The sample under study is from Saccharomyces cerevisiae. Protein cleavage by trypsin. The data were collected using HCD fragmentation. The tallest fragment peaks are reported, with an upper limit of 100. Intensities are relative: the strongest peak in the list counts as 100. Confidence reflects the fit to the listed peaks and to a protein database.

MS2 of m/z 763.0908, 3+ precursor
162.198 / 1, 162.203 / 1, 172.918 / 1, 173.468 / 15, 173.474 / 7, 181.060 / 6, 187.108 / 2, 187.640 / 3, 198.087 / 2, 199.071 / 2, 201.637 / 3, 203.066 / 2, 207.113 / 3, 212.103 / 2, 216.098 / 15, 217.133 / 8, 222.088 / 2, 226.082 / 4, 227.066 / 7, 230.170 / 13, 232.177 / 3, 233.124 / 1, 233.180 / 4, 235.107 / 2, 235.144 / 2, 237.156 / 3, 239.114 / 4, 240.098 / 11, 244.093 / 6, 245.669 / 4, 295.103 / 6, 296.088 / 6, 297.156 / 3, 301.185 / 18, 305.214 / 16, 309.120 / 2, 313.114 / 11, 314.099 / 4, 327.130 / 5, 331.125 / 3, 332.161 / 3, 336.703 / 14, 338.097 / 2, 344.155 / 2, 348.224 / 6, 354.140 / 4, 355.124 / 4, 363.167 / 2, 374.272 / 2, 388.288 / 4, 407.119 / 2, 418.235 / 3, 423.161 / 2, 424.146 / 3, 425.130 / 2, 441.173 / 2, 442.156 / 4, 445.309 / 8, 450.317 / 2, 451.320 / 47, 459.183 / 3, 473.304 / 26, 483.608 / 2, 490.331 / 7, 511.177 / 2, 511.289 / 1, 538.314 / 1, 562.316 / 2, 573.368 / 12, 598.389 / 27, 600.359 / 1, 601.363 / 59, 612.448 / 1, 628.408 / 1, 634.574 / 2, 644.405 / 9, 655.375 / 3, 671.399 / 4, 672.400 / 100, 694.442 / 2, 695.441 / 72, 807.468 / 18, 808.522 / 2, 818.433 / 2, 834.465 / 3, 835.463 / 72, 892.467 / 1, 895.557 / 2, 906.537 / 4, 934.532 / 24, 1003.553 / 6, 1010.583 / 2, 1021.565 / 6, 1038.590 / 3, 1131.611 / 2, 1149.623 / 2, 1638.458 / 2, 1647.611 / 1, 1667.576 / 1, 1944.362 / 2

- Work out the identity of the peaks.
  451.320 y1; 598.389 y2; 695.441 y3; 348.224 y3++; 808.522 y4; 895.557 y5; 1010.583 y6; 473.304 b2; 601.363 b3; 672.400 b4; 835.463 b5; 934.532 b6; 1021.565 b7; 1149.623 b8; 655.375 b4-NH3; 818.433 b5-NH3; 1003.553 b7-H2O; 1131.611 b8-H2O; 374.272 a1; 445.309 a2; 573.368 a3; 644.405 a4; 807.468 a5; 906.537 a6; 187.108 int. VS; 198.087 int. SQ-H2O; 203.066 int. DS; 207.113 int. AY-CO; 216.098 int. SQ; 235.107 int. AY; 244.093 int. QD; 313.114 int. QDS-H2O; 331.125 int. QDS; 344.155 int. SQQ; 363.167 int. QAY; 459.183 int. SQQD; 305.214 intact tag

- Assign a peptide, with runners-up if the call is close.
  [+304.2054]-PAQAYVSQQDSLPFK[+304.2054]
How sure: almost certain
Close rivals: none close

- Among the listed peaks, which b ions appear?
  b2, b3, b4, b5, b6, b7 and b8.